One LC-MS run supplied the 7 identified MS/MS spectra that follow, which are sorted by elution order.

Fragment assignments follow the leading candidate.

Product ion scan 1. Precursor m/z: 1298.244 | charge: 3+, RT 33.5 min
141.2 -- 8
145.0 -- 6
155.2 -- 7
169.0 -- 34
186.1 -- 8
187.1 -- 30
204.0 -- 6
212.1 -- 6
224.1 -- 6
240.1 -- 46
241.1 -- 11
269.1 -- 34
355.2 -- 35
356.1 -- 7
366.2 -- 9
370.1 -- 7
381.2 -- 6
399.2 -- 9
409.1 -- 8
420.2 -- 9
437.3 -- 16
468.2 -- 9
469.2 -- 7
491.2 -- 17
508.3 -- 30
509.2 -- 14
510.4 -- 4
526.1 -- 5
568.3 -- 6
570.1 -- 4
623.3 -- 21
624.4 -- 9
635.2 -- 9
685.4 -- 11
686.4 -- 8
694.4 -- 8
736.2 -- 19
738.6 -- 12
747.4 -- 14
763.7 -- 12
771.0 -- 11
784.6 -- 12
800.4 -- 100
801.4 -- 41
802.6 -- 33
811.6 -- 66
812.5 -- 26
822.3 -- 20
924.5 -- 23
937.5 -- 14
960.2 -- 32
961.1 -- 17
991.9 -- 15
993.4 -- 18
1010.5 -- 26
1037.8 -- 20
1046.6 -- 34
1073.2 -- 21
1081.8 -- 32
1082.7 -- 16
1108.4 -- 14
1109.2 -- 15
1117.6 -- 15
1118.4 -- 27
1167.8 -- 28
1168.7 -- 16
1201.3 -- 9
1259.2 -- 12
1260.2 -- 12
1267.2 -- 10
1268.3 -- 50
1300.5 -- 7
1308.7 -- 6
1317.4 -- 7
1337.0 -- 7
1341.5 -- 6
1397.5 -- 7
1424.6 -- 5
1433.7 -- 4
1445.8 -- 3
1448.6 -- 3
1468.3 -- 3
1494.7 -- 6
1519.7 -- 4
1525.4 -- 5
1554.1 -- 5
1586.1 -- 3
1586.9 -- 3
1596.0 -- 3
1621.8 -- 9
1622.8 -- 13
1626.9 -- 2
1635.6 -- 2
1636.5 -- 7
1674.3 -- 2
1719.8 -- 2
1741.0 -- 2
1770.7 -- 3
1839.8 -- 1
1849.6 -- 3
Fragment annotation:
ion	m/z
y2	187.1
y4	355.2
y7	623.3
b4²⁺	186.1
b7	685.4
b8	800.4
b11²⁺	568.3
b14²⁺	747.4
b15	1621.8
b15²⁺	811.6
b17²⁺	924.5
b18²⁺	960.2
b19²⁺	1010.5
b21²⁺	1081.8
b23²⁺	1167.8
b25²⁺	1268.3
y2-H2O	169.0
y3-H2O	240.1
y6-H2O	508.3
y9-NH3	822.3
y14-NH3	1341.5
b5-NH3	468.2
b11-NH3	1118.4
b25-H2O²⁺	1259.2
b29-H2O²⁺	1468.3
b22-H2O²⁺ or b22-NH3²⁺	1108.4
y4 13C	356.1
y6-H2O 13C	509.2
y7 13C	624.4
b8 13C	801.4
Best candidate: KNAGNAEDPHTETQQPEATAAATSNPSSM[Oxidation]TDTPGNPAAP (0.90)
PTMs: oxidation on M29; Molecular formula: C157H246N48O66S; Share of listed intensity explained: 53%; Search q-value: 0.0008; Source protein: BAG family molecular chaperone regulator 3 (BAG3, O95817); Taxon: Homo sapiens; Observed mass: 3891.710 Da; Residues the ladder does not order: K1-G4, N5-E7, P9-T11, E12-Q14, P16-E17, A22-T23, S24-N25, P26-T32, P33-N35, P36-A37, A38-P39

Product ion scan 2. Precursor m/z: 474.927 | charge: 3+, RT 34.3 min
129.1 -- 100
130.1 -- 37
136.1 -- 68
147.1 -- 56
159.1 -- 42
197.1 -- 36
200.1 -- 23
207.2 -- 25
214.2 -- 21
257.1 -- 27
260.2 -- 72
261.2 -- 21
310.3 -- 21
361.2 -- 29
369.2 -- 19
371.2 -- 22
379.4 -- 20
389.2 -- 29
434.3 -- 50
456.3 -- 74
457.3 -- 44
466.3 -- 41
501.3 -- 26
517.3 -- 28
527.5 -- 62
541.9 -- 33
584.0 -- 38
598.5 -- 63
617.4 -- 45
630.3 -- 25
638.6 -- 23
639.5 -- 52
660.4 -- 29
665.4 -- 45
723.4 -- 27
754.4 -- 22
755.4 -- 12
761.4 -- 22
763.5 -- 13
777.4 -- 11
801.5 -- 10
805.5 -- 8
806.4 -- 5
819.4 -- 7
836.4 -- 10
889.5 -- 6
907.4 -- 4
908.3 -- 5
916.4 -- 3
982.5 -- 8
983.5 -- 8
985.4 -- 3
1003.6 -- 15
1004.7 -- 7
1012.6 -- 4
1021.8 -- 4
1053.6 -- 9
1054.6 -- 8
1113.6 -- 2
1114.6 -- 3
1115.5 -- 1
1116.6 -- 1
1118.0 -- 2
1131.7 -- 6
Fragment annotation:
ion	m/z
y1	147.1
y2	260.2
y3	389.2
y4	517.3
y6	777.4
y8	1053.6
y8²⁺	527.5
y9²⁺	584.0
b2	257.1
y3-H2O	371.2
y7-NH3	907.4
b7-NH3	889.5
y1-H2O or b2²⁺	129.1
Best candidate: QKLEM[Oxidation]M[Oxidation]IKELK (0.99)
PTMs: oxidation on M5 and oxidation on M6; Molecular formula: C61H111N15O19S2; Share of listed intensity explained: 29%; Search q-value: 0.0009; Source protein: Ski-like protein (SKIL, P12757); Taxon: Homo sapiens; Observed mass: 1421.759 Da; Residues the ladder does not order: Q1-K2, E4-M5, M6-I7

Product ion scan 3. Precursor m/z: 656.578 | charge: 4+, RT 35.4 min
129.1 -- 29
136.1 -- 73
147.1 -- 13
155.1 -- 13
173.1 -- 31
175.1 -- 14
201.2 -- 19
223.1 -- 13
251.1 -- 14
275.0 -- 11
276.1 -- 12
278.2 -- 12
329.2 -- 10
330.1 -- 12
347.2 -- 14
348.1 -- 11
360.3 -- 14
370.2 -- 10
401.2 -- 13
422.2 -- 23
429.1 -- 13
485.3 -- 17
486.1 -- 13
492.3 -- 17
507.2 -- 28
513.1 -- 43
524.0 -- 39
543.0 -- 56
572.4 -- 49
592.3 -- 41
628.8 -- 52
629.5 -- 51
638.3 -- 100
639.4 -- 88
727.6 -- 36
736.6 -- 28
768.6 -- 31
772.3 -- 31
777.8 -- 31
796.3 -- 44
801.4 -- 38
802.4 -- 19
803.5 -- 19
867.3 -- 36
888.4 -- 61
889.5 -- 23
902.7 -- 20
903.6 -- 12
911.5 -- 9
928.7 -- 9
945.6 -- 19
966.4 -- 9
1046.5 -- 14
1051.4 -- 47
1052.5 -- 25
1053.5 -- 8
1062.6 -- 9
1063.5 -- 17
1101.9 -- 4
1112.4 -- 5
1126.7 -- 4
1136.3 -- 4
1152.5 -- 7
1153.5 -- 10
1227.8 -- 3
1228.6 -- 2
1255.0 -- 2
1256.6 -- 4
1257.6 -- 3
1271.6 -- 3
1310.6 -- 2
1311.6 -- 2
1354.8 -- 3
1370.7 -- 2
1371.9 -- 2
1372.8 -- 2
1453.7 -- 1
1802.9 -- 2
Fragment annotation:
ion	m/z
y1	147.1
y3	422.2
y5	638.3
y6	801.4
y6²⁺	401.2
y7	888.4
y8	1051.4
y9	1152.5
b2	201.2
b3	329.2
b9	1046.5
b9²⁺	524.0
b10²⁺	572.4
b11	1256.6
b11²⁺	628.8
b12	1370.7
b13²⁺	736.6
b19²⁺	1101.9
y1-H2O	129.1
b10-NH3	1126.7
b13-H2O²⁺	727.6
a2	173.1
immonium Y	136.1
y6 13C	802.4
y7 13C	889.5
y8 13C	1052.5
b11 13C	1257.6
Best candidate: TVKETTRTEPINTTYSYTDFQK (0.99)
PTMs: none; Molecular formula: C115H179N29O41; Share of listed intensity explained: 47%; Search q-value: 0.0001; Source protein: DDB1- and CUL4-associated factor 16 (DCAF16, Q9NXF7); Taxon: Homo sapiens; Observed mass: 2622.283 Da; Residues the ladder does not order: T1-V2, E4-E9, T18-D19, F20-Q21

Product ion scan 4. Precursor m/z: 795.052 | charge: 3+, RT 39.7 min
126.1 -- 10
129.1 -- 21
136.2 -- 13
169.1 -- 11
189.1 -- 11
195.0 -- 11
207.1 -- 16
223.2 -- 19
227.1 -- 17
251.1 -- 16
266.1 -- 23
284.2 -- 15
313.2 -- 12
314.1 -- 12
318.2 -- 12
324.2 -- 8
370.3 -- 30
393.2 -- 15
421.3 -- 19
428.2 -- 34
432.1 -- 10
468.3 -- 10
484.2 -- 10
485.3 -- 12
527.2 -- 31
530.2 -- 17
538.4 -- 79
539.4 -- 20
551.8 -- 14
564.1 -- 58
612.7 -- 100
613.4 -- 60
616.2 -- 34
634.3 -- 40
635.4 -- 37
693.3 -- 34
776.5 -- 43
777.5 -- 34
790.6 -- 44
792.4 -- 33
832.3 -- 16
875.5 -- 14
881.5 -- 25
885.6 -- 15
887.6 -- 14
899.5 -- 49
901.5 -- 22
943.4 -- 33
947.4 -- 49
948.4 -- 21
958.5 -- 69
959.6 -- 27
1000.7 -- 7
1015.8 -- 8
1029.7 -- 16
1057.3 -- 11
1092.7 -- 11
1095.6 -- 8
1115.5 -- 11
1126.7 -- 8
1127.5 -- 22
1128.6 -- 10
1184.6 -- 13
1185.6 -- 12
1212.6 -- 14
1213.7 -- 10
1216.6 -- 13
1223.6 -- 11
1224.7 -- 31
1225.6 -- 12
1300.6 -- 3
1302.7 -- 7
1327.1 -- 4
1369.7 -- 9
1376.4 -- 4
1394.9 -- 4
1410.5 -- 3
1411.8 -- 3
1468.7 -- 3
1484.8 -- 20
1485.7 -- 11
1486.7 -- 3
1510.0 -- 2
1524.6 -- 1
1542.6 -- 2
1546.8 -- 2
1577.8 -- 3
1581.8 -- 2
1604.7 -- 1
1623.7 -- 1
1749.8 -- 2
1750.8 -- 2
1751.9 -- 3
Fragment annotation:
ion	m/z
y2	207.1
y6	634.3
y9	899.5
b3²⁺	136.2
b4	370.3
b6	538.4
b7²⁺	318.2
b10	958.5
b12	1184.6
b14	1369.7
b15	1484.8
b16	1581.8
b18²⁺	875.5
y2-H2O	189.1
y9-H2O	881.5
b13-H2O	1223.6
b6 13C	539.4
b10 13C	959.6
b12 13C	1185.6
b15 13C	1485.7
Best candidate: KAAVPAPPPEPEGQDPPAPSQDTS (0.90)
PTMs: none; Molecular formula: C103H159N27O38; Share of listed intensity explained: 28%; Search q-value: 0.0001; Source protein: Biorientation of chromosomes in cell division protein 1 (BOD1, Q96IK1); Taxon: Homo sapiens; Observed mass: 2382.134 Da; Residues the ladder does not order: K1-A3, P5-A6, P8-E10, P11-E12, G13-Q14, P17-A18, P19-D22, T23-S24

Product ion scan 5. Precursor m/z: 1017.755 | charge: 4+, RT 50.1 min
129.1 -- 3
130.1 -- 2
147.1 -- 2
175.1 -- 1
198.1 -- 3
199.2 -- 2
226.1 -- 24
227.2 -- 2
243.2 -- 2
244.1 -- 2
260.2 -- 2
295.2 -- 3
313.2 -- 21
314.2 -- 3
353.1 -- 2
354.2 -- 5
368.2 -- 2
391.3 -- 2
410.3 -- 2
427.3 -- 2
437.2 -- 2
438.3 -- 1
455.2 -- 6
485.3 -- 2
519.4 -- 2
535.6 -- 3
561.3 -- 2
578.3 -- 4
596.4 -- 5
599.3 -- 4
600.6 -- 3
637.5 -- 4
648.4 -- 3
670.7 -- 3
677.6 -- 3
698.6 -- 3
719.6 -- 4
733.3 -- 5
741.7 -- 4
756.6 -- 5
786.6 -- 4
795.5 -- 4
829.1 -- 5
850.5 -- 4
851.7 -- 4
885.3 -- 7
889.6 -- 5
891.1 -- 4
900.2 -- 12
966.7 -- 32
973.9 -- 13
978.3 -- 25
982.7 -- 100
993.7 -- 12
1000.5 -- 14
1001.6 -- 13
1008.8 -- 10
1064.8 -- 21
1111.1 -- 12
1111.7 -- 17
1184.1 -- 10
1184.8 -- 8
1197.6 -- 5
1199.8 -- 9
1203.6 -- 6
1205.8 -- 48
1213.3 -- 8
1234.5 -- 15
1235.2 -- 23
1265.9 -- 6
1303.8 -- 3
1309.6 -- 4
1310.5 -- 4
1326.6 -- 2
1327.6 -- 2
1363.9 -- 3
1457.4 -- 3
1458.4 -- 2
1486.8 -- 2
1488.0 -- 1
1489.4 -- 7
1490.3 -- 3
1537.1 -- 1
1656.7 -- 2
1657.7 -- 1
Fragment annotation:
ion	m/z
y1	147.1
y3	391.3
y4	519.4
y5	648.4
y6	795.5
y10	1197.6
y10²⁺	599.3
y11	1326.6
y14	1656.7
y14²⁺	829.1
y18²⁺	1064.8
y22²⁺	1265.9
y24²⁺	1363.9
y27²⁺	1489.4
y30³⁺	1111.1
y33³⁺	1205.8
y34³⁺	1234.5
b4	368.2
b5	455.2
b30³⁺	1000.5
b34³⁺	1184.1
y1-H2O	129.1
b5-H2O	437.2
y11 13C	1327.6
y14 13C	1657.7
Best candidate: AAPQSPSVPKKPGPPVLSSDPNM[Oxidation]LSNEEAGHHFEQMLK (0.99)
PTMs: oxidation on M23; Molecular formula: C177H279N49O57S2; Share of listed intensity explained: 28%; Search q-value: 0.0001; Source protein: Nuclear pore complex protein Nup155 (NUP155, O75694); Taxon: Homo sapiens; Observed mass: 4066.991 Da; Residues the ladder does not order: A1-Q4, P6-V8, P9-K11, P12-P14, P15-V16, L17-D20, P21-L24, S25-E27, A29-G30, M36-L37

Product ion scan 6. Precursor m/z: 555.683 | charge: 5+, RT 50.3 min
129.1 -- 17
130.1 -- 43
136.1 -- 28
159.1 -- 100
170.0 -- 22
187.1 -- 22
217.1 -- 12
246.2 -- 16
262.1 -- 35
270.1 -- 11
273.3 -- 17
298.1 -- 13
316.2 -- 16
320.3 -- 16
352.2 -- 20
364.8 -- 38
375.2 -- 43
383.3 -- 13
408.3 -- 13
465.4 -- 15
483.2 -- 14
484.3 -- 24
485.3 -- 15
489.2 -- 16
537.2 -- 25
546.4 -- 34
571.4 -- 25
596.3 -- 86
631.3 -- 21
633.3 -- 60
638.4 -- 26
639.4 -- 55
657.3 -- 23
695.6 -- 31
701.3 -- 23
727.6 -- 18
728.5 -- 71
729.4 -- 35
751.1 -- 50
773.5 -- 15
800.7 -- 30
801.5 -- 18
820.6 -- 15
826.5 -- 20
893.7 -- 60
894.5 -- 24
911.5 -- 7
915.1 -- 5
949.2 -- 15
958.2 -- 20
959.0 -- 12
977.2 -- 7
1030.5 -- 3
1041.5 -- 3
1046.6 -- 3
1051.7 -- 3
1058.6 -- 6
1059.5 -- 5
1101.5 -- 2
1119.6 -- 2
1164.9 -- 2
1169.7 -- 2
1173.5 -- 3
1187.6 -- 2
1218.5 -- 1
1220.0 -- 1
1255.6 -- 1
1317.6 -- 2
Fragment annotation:
ion	m/z
y2	246.2
y3	383.3
y4	484.3
y5	631.3
y5²⁺	316.2
y6	728.5
y6²⁺	364.8
y13²⁺	751.1
y14²⁺	800.7
y16²⁺	893.7
y17²⁺	958.2
y17³⁺	639.4
y18³⁺	701.3
b2	262.1
b3	375.2
b4	489.2
b5	546.4
b9	1046.6
y1-H2O	129.1
y1-NH3	130.1
y17-H2O²⁺	949.2
b6-NH3	657.3
b21-H2O²⁺	1187.6
y16³⁺ or b16³⁺	596.3
immonium W	159.1
y6 13C	729.4
Best candidate: M[Oxidation]NINGQWEGEVNGRKGLFPFTHVK (0.99)
PTMs: oxidation on M1; Molecular formula: C124H188N36O35S; Share of listed intensity explained: 61%; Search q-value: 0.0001; Source protein: Crk-like protein (CRKL, P46109); Taxon: Homo sapiens; Observed mass: 2773.379 Da; Residues the ladder does not order: M1-N2, N12-F18, V23-K24

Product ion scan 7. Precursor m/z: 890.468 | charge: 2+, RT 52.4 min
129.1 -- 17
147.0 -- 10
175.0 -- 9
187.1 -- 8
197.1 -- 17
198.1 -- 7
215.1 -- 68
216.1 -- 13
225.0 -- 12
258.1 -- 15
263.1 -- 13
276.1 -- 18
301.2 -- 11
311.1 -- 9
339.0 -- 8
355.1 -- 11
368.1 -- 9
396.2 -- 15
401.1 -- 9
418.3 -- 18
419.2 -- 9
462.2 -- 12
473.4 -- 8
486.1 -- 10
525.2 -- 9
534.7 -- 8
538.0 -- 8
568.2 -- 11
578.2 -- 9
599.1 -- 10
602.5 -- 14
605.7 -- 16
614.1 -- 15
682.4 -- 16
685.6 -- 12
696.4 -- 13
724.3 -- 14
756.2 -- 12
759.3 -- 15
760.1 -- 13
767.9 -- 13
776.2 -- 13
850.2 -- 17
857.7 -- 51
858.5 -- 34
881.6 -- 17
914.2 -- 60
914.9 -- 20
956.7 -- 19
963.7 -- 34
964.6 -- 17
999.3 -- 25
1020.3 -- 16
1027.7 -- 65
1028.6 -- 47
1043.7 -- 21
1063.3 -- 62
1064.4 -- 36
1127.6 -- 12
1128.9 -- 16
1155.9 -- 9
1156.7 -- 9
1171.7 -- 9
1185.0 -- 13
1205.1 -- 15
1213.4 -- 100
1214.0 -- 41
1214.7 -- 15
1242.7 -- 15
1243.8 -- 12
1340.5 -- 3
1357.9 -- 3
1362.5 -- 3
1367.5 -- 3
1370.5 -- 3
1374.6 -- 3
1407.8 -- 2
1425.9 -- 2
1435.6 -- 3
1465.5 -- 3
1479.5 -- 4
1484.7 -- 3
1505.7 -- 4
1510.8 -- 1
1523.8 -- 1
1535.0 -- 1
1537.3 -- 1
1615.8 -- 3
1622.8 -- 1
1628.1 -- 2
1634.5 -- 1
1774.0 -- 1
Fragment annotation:
ion	m/z
y1	147.0
y5	602.5
y8	956.7
y9	1043.7
y10	1171.7
y11	1242.7
y12	1370.5
y13²⁺	759.3
b2	263.1
b4	538.0
b9²⁺	525.2
b13	1505.7
y1-H2O	129.1
y2-NH3	258.1
b12-H2O	1374.6
precursor-H2O²⁺	881.6
y11 13C	1243.8
Best candidate: FDFQAQSPKELTLQK (0.90)
PTMs: none; Molecular formula: C81H126N20O25; Share of listed intensity explained: 14%; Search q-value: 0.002; Source protein: Vinexin (SORBS3, O60504); Taxon: Homo sapiens; Observed mass: 1778.921 Da; Residues the ladder does not order: F1-D2, P8-K9, L11-L13

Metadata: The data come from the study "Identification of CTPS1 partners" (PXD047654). Organism(s): Homo sapiens. Experimental condition: strain: HEK293T; material: cells; extract: GFP-Trap immunoprecipitate, on-bead tryptic digest. Protein cleavage by trypsin. The mass spectrometer used was Orbitrap Fusion, with HCD as the fragmentation method. MS2 resolution: low (0.5 m/z tolerance).